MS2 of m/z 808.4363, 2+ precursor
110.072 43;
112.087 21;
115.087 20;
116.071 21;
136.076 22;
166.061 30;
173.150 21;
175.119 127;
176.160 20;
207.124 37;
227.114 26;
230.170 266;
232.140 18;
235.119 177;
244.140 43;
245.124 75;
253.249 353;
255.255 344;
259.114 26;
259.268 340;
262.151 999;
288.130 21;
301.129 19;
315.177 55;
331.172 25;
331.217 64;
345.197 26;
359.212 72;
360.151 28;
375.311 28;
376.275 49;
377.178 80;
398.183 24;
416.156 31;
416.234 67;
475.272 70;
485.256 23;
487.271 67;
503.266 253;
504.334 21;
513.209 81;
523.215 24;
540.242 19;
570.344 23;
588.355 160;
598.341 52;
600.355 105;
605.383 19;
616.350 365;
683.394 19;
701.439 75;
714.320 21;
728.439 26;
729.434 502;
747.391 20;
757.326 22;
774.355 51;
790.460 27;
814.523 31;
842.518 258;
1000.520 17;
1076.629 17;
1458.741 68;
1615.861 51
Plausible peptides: {"[TMT6plex]-EGSLLLPHYN[Deamidated]SR": 0.50, "[TMT6plex]-EGSILLPHYN[Deamidated]SR": 0.50}
Leucine and isoleucine cannot be told apart here.
What each peak is, assuming the first:
y1: 175.119
y2: 262.151
y3: 377.178
y4: 540.242
y6: 774.355
y8: 1000.520
b1: 359.212
b2: 416.234
b3: 503.266
b4: 616.350
b5: 729.434
b6: 842.518
b8: 1076.629
y2-H2O: 244.140
y2-NH3: 245.124
y3-NH3: 360.151
y4-NH3: 523.215
y6-NH3: 757.326
b3-H2O: 485.256
b4-H2O: 598.341
a1: 331.217
a3: 475.272
a4: 588.355
a5: 701.439
a6: 814.523
prec: 1615.861
PH-CO internal: 207.124
PH internal: 235.119
HY internal: 301.129
PHY internal: 398.183
HYN[Deamidated] internal: 416.156
PHYN[Deamidated] internal: 513.209
immonium H: 110.072
immonium R-NH3: 112.087
immonium Y: 136.076
tag ion: 230.170

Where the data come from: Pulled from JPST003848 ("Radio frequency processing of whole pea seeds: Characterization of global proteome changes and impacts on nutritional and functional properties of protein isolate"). The sample is from Lathyrus oleraceus subsp. oleraceus. Sample conditions: material: seed protein isolate. Protease: trypsin. Instrument for these spectra: Q Exactive.